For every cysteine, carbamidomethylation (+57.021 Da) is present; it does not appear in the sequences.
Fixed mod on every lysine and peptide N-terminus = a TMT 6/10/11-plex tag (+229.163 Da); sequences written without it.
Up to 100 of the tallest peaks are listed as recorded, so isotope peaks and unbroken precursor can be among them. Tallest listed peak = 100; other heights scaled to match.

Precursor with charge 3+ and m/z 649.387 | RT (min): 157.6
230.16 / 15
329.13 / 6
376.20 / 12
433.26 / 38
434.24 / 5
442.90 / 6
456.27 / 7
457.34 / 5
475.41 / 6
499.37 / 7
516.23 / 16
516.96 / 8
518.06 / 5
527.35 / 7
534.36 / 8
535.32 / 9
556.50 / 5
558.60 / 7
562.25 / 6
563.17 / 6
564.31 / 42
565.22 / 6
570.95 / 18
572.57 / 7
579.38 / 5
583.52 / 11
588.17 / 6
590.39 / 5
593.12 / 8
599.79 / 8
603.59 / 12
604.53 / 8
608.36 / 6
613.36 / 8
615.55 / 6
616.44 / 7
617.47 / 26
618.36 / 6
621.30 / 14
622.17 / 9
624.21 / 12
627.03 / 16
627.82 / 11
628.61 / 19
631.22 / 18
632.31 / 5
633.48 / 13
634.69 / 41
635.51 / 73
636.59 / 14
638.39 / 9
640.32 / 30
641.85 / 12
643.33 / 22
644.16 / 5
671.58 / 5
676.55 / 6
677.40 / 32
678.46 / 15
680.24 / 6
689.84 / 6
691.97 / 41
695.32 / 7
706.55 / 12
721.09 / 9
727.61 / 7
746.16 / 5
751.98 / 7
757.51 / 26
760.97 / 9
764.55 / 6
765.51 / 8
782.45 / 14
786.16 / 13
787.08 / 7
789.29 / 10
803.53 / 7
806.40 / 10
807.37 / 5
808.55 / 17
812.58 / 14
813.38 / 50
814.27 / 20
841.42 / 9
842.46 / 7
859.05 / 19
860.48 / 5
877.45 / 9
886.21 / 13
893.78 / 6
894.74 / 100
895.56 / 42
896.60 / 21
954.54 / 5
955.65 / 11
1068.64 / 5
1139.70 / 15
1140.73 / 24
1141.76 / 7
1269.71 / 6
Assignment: TLGRPTTLAEIMGK
Confidence: 0.99
Molecular formula: C80[13C]8H154N20[15N]2O24S | Explained intensity: 33% | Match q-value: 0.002 | Neutral mass: 1945.139 Da | Order taken from the database: G3-L8
Matched peaks:
376.20  y_1
433.26  y_2
564.31  y_3
677.40  y_4
806.40  y_5
877.45  y_6
751.98  y_12^2
808.55  y_13^2
535.32  b_8^2
1140.73  b_9
570.95  b_9^2
1269.71  b_10
635.51  b_10^2
691.97  b_11^2
757.51  b_12^2
786.16  b_13^2
860.48  y_6-NH3
640.32  b_4-NH3
434.24  y_2 13C
565.22  y_3 13C
678.46  y_4 13C
807.37  y_5 13C
1141.76  b_9 13C

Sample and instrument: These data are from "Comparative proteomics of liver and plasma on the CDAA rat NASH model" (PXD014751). The sample material stems from Rattus norvegicus. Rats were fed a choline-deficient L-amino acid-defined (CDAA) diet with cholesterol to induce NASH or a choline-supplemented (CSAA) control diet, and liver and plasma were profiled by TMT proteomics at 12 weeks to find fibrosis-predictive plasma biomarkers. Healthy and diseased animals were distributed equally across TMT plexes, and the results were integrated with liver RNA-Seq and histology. Protein digestion was performed with trypsin. Recorded with CID fragmentation (instrument: Orbitrap Fusion Lumos). Low-resolution MS/MS; allow 0.5 m/z on fragment masses.